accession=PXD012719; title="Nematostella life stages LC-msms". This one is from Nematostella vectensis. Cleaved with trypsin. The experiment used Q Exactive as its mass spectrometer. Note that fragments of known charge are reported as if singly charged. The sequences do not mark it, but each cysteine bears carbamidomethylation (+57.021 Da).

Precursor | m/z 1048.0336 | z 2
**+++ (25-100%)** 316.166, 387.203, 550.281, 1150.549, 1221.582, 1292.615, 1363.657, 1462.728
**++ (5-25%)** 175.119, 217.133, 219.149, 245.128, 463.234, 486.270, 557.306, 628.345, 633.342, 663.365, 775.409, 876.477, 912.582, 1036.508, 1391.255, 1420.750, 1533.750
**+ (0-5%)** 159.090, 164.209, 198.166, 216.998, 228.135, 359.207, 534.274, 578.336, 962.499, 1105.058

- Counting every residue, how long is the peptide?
  19 residues.

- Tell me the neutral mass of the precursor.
  Applying (m/z − 1.00728) × 2 yields 2094.053 Da.

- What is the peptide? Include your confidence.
  FVPFAAVAAANCVNIPFMR
ID confidence: 99%
Also possible: none found

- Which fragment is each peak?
  * 175.119 = y1
* 550.281 = y4
* 663.365 = y5
* 876.477 = y7
* 1036.508 = y8
* 1150.549 = y9
* 1221.582 = y10
* 1292.615 = y11
* 1363.657 = y12
* 1462.728 = y13
* 1533.750 = y14
* 633.342 = b6
* 219.149 = a2
* 217.133 = int. PF-CO
* 228.135 = int. NI
* 245.128 = int. PF
* 316.166 = int. PFA
* 387.203 = int. PFAA
* 486.270 = int. PFAAV
* 557.306 = int. PFAAVA

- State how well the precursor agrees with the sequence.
  The error is -0.8 ppm, given a calculated m/z of 1048.0344.

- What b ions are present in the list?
  b6.